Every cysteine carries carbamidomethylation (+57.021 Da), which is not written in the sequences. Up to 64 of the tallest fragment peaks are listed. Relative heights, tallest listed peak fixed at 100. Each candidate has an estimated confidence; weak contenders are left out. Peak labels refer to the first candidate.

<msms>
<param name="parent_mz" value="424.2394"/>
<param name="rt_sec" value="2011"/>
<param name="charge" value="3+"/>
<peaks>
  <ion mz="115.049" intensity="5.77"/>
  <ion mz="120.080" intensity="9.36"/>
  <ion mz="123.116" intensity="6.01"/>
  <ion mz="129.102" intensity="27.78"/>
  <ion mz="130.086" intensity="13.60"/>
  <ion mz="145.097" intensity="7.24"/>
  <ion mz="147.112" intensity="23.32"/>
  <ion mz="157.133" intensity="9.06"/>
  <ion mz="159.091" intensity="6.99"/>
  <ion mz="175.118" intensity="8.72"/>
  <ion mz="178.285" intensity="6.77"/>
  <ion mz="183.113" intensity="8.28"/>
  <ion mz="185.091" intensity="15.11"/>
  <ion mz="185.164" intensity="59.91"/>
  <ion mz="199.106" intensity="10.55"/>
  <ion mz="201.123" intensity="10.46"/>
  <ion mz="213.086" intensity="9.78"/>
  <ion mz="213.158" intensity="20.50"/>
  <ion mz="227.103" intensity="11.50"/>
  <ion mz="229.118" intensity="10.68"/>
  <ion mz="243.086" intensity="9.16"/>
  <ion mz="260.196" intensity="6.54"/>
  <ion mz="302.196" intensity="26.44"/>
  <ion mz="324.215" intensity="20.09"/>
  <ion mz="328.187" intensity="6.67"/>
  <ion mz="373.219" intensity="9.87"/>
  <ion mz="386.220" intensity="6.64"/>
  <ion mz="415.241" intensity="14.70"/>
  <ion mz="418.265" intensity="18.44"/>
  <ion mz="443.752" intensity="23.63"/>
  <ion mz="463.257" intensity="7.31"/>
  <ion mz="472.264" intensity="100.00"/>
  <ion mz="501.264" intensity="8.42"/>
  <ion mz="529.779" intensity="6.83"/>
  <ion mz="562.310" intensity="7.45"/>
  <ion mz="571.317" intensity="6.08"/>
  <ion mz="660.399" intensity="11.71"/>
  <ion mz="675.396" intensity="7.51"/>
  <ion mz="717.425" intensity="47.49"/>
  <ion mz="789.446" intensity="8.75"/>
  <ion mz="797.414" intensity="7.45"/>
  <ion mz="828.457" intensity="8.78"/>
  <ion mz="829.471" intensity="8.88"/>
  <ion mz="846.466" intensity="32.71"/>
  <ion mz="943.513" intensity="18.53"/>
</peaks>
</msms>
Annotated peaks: y1+ 147.112 | y2+ 260.196 | y4+ 418.265 | y5+ 660.399 | y6+ 717.425 | y7+ 846.466 | y8+ 943.513 | y8++ 472.264 | y9++ 529.779 | b2+ 213.158 | b3+ 328.187 | y1-H2O+ 129.102 | y1-NH3+ 130.086 | y4-NH3++ 201.123 | y7-H2O+ 828.457 | y8-H2O++ 463.257 | a2+ 185.164 | int(DP-CO) 185.091 | int(PE-CO) 199.106 | int(DP) 213.086 | int(PE) 227.103 | int(LD) 229.118
Ranking:
1) VLDPEGK[GG]GTIK (confident, 99%)
Mods: a diglycine remnant of ubiquitin on K7; Chemical formula: C55H95N15O19; Calculated mass: 1269.6929 Da; Mass error: +2.8 ppm; Cleavages seen: 8 of 10

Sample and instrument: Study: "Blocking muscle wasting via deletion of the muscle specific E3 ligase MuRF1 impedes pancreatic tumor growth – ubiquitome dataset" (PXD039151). The sample was sourced from Mus musculus. Conditions of this sample: material: tibialis anterior muscle (pooled); extract: diGly (K-ε-GG) ubiquitin remnant peptide enrichment. Digestion of the proteins employed trypsin. Peptides were fragmented with HCD and the spectra were recorded on Orbitrap Fusion Lumos.